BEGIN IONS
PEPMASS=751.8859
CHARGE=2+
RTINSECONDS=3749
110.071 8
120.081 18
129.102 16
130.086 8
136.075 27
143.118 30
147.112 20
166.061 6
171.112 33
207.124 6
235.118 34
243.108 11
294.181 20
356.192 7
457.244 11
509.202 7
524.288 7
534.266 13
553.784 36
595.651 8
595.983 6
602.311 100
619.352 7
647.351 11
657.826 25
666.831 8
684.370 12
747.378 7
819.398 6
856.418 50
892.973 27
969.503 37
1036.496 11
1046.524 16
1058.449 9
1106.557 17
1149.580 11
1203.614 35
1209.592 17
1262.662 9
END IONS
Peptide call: AVEPHIGDVQYFK, secure, 99%
Formula: C70H103N17O20; Theoretical neutral mass: 1501.7565 Da; Precursor error: +0.5 ppm; Intensity explained: 83%; Observed mass: 1501.757 Da; Termini: one end was not made by the enzyme
Peak annotations: 147.112 -> y1; 294.181 -> y2; 457.244 -> y3; 684.370 -> y5; 856.418 -> y7; 969.503 -> y8; 1106.557 -> y9; 553.784 -> y9 2+; 1203.614 -> y10; 602.311 -> y10 2+; 666.831 -> y11 2+; 171.112 -> b2; 534.266 -> b5; 647.351 -> b6; 819.398 -> b8; 1046.524 -> b10; 1209.592 -> b11; 129.102 -> y1-H2O; 130.086 -> y1-NH3; 657.826 -> y11-H2O 2+; 143.118 -> a2; 619.352 -> a6; 207.124 -> internal-PH-CO; 235.118 -> internal-PH; 110.071 -> Imm-H; 120.081 -> Imm-F; 136.075 -> Imm-Y

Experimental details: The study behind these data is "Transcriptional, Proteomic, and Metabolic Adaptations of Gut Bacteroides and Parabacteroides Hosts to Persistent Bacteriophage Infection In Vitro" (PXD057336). The protein sample was treated with trypsin for digestion. Setup: Orbitrap Exploris 480, HCD.